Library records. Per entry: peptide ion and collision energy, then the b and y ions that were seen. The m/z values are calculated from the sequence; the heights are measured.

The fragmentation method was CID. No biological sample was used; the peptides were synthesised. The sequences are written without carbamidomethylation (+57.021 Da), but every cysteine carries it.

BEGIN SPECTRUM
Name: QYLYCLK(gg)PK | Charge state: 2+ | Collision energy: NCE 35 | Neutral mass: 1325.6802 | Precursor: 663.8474
m/e Relative assignment
244.166 549 y(2)
292.129 140 b(2)
380.213 10 y(5)²⁺
405.213 240 b(3)
461.744 370 y(6)²⁺
486.303 749 y(3)
518.286 230 y(7)²⁺
542.268 10 b(7)²⁺
568.277 140 b(4)
590.795 20 b(8)²⁺
599.388 529 y(4)
728.307 30 b(5)
759.418 999 y(5)
841.391 90 b(6)
922.482 639 y(6)
1035.566 350 y(7)
1083.529 220 b(7)
1180.582 10 b(8)
1198.629 10 y(8)
END SPECTRUM

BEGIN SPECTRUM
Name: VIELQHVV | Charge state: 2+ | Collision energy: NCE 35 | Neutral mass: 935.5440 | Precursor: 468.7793
m/e Relative assignment
213.160 340 b(2)
217.155 10 y(2)
342.202 120 b(3)
354.214 90 y(3)
360.706 20 b(6)²⁺
362.703 20 y(6)²⁺
410.240 310 b(7)²⁺
455.286 80 b(4)
482.272 80 y(4)
583.345 40 b(5)
595.356 200 y(5)
720.404 40 b(6)
724.399 999 y(6)
819.472 70 b(7)
837.483 30 y(7)
END SPECTRUM

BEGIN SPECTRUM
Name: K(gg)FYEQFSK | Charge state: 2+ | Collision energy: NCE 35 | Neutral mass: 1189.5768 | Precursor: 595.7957
m/e Relative assignment
234.145 80 y(2)
381.213 150 y(3)
390.214 280 b(2)
474.727 10 y(7)²⁺
509.272 150 y(4)
522.743 20 b(7)²⁺
553.277 230 b(3)
638.314 260 y(5)
682.320 110 b(4)
801.378 999 y(6)
810.378 80 b(5)
948.446 160 y(7)
957.446 150 b(6)
1044.479 100 b(7)
END SPECTRUM

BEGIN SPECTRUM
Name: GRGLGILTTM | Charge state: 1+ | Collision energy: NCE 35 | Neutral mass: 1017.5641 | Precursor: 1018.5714
m/e Relative assignment
352.154 95 y(3)
384.235 143 b(4)
441.257 190 b(5)
465.238 48 y(4)
554.341 285 b(6)
667.425 380 b(7)
768.473 285 b(8)
805.449 190 y(8)
869.520 999 b(9)
961.550 143 y(9)
END SPECTRUM

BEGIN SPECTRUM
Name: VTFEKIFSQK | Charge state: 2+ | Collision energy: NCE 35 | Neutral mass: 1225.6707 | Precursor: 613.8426
m/e Relative assignment
201.123 71 b(2)
275.171 54 y(2)
311.682 36 y(5)²⁺
348.192 18 b(3)
359.710 18 b(6)²⁺
362.203 285 y(3)
375.729 107 y(6)²⁺
440.250 178 y(7)²⁺
476.761 36 b(8)²⁺
477.234 196 b(4)
509.272 446 y(4)
513.785 999 y(8)²⁺
540.790 107 b(9)²⁺
564.308 696 y(9)²⁺
605.329 785 b(5)
622.356 303 y(5)
718.413 285 b(6)
750.451 500 y(6)
865.482 214 b(7)
879.493 339 y(7)
952.514 71 b(8)
1026.562 446 y(8)
1080.572 178 b(9)
1127.609 36 y(9)
END SPECTRUM

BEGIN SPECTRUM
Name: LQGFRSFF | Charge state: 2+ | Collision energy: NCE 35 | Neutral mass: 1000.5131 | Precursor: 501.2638
m/e Relative assignment
166.086 40 y(1)
242.150 230 b(2)
299.171 20 b(3)
313.155 20 y(2)
400.187 20 y(3)
418.724 140 b(7)²⁺
444.722 120 y(7)²⁺
446.240 20 b(4)
556.288 40 y(4)
602.341 30 b(5)
689.373 20 b(6)
703.356 40 y(5)
760.378 999 y(6)
836.441 100 b(7)
888.436 40 y(7)
END SPECTRUM

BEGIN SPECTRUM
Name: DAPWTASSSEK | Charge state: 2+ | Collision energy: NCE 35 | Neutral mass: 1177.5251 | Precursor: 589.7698
m/e Relative assignment
363.187 10 y(3)
450.219 20 y(4)
470.203 20 b(4)
496.738 999 y(9)²⁺
537.251 40 y(5)
571.251 50 b(5)
608.289 40 y(6)
642.288 20 b(6)
709.336 40 y(7)
895.416 20 y(8)
992.468 60 y(9)
END SPECTRUM

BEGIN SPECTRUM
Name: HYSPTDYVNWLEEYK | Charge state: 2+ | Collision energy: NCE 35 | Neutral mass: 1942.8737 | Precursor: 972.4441
m/e Relative assignment
301.130 430 b(2)
310.176 70 y(2)
388.162 130 b(3)
439.219 40 y(3)
568.261 120 y(4)
586.262 10 b(5)
632.275 30 b(10)²⁺
681.345 130 y(5)
688.817 10 b(11)²⁺
701.289 330 b(6)
753.338 20 b(12)²⁺
778.867 200 y(12)²⁺
822.383 80 y(13)²⁺
864.352 70 b(7)
867.425 100 y(6)
899.391 20 b(14)²⁺
903.915 80 y(14)²⁺
963.421 999 b(8)
981.468 140 y(7)
1077.464 90 b(9)
1080.536 120 y(8)
1243.599 480 y(9)
1263.543 130 b(10)
1358.626 70 y(10)
1376.627 110 b(11)
1459.674 40 y(11)
1505.670 90 b(12)
1556.727 709 y(12)
1634.712 130 b(13)
1643.759 909 y(13)
1797.776 40 b(14)
1806.822 70 y(14)
END SPECTRUM

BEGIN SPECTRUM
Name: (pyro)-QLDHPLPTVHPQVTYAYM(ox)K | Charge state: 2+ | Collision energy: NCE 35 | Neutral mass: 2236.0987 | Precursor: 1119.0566
m/e Relative assignment
457.212 60 y(3)
477.209 350 b(4)
528.249 70 y(4)
574.262 80 b(5)
627.303 80 y(10)²⁺
673.846 40 b(12)²⁺
676.837 10 y(11)²⁺
687.346 549 b(6)
691.312 60 y(5)
723.380 70 b(13)²⁺
773.904 50 b(14)²⁺
775.887 110 y(13)²⁺
784.399 10 b(7)
792.360 120 y(6)
832.429 130 y(14)²⁺
855.436 110 b(15)²⁺
880.956 320 y(15)²⁺
885.446 40 b(8)
891.428 460 y(7)
949.485 999 y(16)²⁺
972.486 390 b(17)²⁺
984.515 230 b(9)
1006.999 10 y(17)²⁺
1019.487 20 y(8)
1046.004 310 b(18)²⁺
1121.574 140 b(10)
1218.627 20 b(11)
1253.598 270 y(10)
1346.685 60 b(12)
1352.667 40 y(11)
1445.754 140 b(13)
1453.714 20 y(12)
1546.801 40 b(14)
1550.767 440 y(13)
1663.851 30 y(14)
1709.865 70 b(15)
1760.904 120 y(15)
1780.902 110 b(16)
1943.965 60 b(17)
END SPECTRUM

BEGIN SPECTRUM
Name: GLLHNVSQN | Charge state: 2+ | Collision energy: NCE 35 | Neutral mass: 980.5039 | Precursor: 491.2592
m/e Relative assignment
171.113 20 b(2)
211.132 10 b(4)²⁺
261.119 220 y(2)
268.153 10 b(5)²⁺
284.197 30 b(3)
348.151 569 y(3)
361.203 40 b(7)²⁺
406.206 100 y(7)²⁺
421.256 90 b(4)
425.233 310 b(8)²⁺
447.220 140 y(4)
535.299 30 b(5)
561.263 50 y(5)
634.367 949 b(6)
698.322 50 y(6)
721.399 559 b(7)
811.406 40 y(7)
849.458 999 b(8)
END SPECTRUM

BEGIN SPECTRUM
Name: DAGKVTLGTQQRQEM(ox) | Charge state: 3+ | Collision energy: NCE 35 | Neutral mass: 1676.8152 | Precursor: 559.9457
m/e Relative assignment
166.053 94 y(1)
187.071 62 b(2)
295.096 94 y(2)
354.161 62 y(5)²⁺
372.188 31 b(4)
418.190 187 y(6)²⁺
422.232 187 b(9)²⁺
423.154 125 y(3)
468.714 125 y(7)²⁺
471.256 62 b(5)
486.261 187 b(10)²⁺
497.225 219 y(8)²⁺
550.291 375 b(11)²⁺
553.767 62 y(9)²⁺
572.304 94 b(6)
579.255 437 y(4)
604.290 62 y(10)²⁺
628.341 343 b(12)²⁺
653.825 62 y(11)²⁺
685.388 250 b(7)
692.371 406 b(13)²⁺
707.314 562 y(5)
717.872 31 y(12)²⁺
742.409 125 b(8)
746.383 437 y(13)²⁺
756.892 999 b(14)²⁺
835.373 94 y(6)
843.457 125 b(9)
971.516 62 b(10)
END SPECTRUM

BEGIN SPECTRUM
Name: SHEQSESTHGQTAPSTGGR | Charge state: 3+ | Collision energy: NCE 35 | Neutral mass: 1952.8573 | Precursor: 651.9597
m/e Relative assignment
195.608 20 y(4)²⁺
225.098 150 b(2)
287.651 10 y(6)²⁺
289.162 20 y(3)
354.141 120 b(3)
437.723 20 y(9)²⁺
443.680 10 b(8)²⁺
477.242 30 y(5)
482.199 40 b(4)
512.210 90 b(9)²⁺
534.763 90 y(11)²⁺
540.721 110 b(10)²⁺
569.231 60 b(5)
574.294 739 y(6)
585.286 60 y(12)²⁺
604.750 250 b(11)²⁺
628.803 190 y(13)²⁺
645.331 280 y(7)
655.274 30 b(12)²⁺
690.792 150 b(13)²⁺
693.324 70 y(14)²⁺
698.274 50 b(6)
736.840 190 y(15)²⁺
739.319 10 b(14)²⁺
746.379 250 y(8)
785.306 20 b(7)
800.869 180 y(16)²⁺
865.390 999 y(17)²⁺
874.438 60 y(9)
886.354 30 b(8)
931.459 200 y(10)
933.920 20 y(18)²⁺
1023.413 20 b(9)
1068.518 30 y(11)
END SPECTRUM

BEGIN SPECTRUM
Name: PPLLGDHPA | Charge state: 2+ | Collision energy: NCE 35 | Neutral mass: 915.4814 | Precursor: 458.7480
m/e Relative assignment
187.108 569 y(2)
195.113 20 b(2)
308.197 30 b(3)
324.167 50 y(3)
361.695 40 y(7)²⁺
365.698 90 b(7)²⁺
410.222 450 y(8)²⁺
414.224 70 b(8)²⁺
421.281 50 b(4)
439.194 20 y(4)
478.302 20 b(5)
496.215 90 y(5)
593.329 110 b(6)
609.299 120 y(6)
722.383 80 y(7)
730.388 999 b(7)
819.436 160 y(8)
END SPECTRUM